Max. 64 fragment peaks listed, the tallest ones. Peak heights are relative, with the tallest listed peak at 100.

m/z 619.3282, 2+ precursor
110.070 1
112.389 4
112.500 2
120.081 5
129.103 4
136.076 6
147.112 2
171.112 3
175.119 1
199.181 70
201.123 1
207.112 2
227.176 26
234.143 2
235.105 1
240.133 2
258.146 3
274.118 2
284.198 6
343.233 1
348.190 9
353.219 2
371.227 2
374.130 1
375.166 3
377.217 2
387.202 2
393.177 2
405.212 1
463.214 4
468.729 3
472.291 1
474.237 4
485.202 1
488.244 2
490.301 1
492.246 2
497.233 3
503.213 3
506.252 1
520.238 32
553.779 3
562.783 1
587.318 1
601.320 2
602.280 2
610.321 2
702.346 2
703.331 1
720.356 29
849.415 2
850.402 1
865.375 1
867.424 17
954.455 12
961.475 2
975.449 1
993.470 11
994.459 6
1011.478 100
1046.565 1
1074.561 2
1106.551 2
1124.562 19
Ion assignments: y10 (1011.478); a2 (199.181); y5 (520.238); y7 (720.356); b2 (227.176); y11 (1124.562); y8 (867.424); y9 (954.455); y10-H2O (993.470); y3 (348.190); b3 (284.198); y10-NH3 (994.459); imm F (120.081); y1-H2O (129.103); y4 (463.214); internal LGS (258.146); y9-H2O^2 (468.729); y10-H2O^2 (497.233); y11-H2O^2 (553.779); internal LG (171.112); y5-NH3 (503.213); y6-NH3 (602.280); b4-H2O (353.219); y1 (147.112); internal GSFT (393.177); internal LGS-H2O (240.133); y11-H2O (1106.551); y7-H2O (702.346); b4 (371.227); prec-H2O^2 (610.321); y2 (234.143); y8-H2O (849.415); y11^2 (562.783); internal LGSF (405.212); y8-NH3 (850.402); a4 (343.233); internal TV (201.123); internal GDNS (374.130); y7-NH3 (703.331)
Call: ILGSFTVGDNSK - 99%
PTMs: none; Backbone bonds with an ion: 10 of 11; Neutral mass: 1236.642 Da; Stretches of unproven order: T6-V7

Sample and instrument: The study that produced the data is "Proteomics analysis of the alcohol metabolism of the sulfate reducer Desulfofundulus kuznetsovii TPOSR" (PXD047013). Taxonomy: Desulfofundulus sp. TPOSR. Digestion was done with trypsin. Mass spectrometer: Orbitrap Exploris 480. Fragmentation method: HCD.